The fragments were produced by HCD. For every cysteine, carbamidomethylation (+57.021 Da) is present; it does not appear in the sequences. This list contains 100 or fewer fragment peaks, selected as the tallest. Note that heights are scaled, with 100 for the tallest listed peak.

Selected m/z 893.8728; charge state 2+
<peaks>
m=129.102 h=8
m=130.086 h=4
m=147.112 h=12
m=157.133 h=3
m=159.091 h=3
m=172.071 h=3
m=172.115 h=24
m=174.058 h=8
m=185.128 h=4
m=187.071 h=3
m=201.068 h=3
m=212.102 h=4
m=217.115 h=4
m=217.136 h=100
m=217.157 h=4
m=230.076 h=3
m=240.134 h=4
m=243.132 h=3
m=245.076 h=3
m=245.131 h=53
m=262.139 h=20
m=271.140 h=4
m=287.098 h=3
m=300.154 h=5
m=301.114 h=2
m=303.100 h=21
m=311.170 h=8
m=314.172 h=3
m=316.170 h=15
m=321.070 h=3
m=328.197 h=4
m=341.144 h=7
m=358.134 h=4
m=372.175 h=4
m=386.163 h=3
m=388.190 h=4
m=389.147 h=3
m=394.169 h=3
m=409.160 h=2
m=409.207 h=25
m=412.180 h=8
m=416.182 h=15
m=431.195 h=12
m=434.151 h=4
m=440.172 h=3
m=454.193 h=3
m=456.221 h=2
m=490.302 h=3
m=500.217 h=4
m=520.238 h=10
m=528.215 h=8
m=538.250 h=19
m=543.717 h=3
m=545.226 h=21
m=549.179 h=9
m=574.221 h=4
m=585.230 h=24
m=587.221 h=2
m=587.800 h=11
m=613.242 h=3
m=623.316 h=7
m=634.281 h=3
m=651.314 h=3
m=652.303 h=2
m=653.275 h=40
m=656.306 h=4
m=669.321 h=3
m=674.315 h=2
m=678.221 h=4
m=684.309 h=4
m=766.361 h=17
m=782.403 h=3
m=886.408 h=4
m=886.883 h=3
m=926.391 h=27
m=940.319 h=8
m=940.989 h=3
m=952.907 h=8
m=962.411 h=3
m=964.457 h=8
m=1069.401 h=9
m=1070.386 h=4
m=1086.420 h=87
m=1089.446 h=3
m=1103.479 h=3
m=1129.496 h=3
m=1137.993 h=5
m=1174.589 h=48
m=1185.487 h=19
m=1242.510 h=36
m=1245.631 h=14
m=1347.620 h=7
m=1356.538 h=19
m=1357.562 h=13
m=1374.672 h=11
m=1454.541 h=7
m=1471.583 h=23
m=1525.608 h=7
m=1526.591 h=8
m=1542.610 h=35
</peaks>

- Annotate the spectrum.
  129.102 (y(1)-18), 130.086 (y(1)-17), 147.112 (y(1)), 157.133 (int(LA-28)), 172.071 (int(NG)), 185.128 (int(LA)), 187.071 (int(AD)), 217.136 (a(2)), 230.076 (int(DN)), 245.076 (int(DE)), 245.131 (b(2)), 262.139 (y(2)), 271.140 (int(NGV)), 287.098 (int(DNG)), 300.154 (int(LAD)), 301.114 (int(ADN)), 316.170 (b(3)), 321.070 (int(CC)), 358.134 (int(ADNG)), 386.163 (int(DNGV)), 389.147 (int(CID)), 409.207 (y(3)), 431.195 (b(4)), 434.151 (int(CCI)), 520.238 (y(4)-18), 528.215 (b(5)-17), 538.250 (y(4)), 543.717 (y(8)(2+)), 549.179 (int(CCID)), 585.230 (b(6)-17), 613.242 (y(10)-17(2+)), 653.275 (y(5)), 766.361 (y(6)), 926.391 (y(7)), 1069.401 (y(8)-17), 1086.420 (y(8)), 1185.487 (y(9)), 1242.510 (y(10)), 1454.541 (y(12)-17), 1471.583 (y(12)), 1525.608 (b(13)), 1542.610 (y(13))

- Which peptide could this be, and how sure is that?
  MLADNGVCCIDEFDK, confident, 99%

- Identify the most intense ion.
  The ion a(2) gives the peak at m/z 217.136; it corresponds to the first 2 residues (ML), charge 1+, minus CO.

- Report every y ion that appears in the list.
  y1, y2, y3, y4, y5, y6, y7, y8, y9, y10, y12 and y13.

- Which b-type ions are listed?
  b2, b3, b4 and b13.